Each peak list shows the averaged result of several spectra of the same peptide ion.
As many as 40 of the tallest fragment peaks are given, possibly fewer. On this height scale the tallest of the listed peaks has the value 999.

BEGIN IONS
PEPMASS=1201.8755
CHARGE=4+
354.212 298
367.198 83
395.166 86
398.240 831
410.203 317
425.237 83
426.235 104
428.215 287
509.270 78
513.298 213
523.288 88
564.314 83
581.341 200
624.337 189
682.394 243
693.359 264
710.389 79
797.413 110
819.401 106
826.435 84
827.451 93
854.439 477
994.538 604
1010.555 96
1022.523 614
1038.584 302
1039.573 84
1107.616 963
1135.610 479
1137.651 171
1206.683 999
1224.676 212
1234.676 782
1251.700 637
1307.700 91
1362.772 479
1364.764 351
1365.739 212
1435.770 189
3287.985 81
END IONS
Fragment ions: 398.240 y4+ | 682.394 y6+ +RQ | 1038.584 y9+ +GWI | 1137.651 y10+ +V | 1224.676 y11+ +S | 425.237 b4+ | 581.341 b5+ +R | 710.389 b6+ +E | 797.413 b7+ +S | 854.439 b8+ +G | 1022.523 b10+ +PA | 1135.610 b11+ +L | 1234.676 b12+ +V | 1362.772 b13+ +K | 509.270 y5-NH3+ | 1206.683 y11-H2O+ | 1435.770 y14-CH4SO+ | 564.314 b5-NH3+ | 693.359 b6-NH3+ | 826.435 a8+ | 994.538 a10+ | 1107.616 a11+ | 428.215 internal PTQT | 513.298 internal GWIR | 1039.573 y9+ isotope
Rank 1: Q[Gln->pyro-Glu]VTLRESGPALVKPTQTLTLTC[Carbamidomethyl]TFSGFSLSTAGM[Oxidation]SVGWIRQPPGK (60%) / Q[Gln->pyro-Glu]VTLRESGPALVKP[Oxidation]TQTLTLTC[Carbamidomethyl]TFSGFSLSTAGMSVGWIRQPPGK (30%)
The doubt is over which residue is modified.

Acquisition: The peptide ions were fragmented by HCD.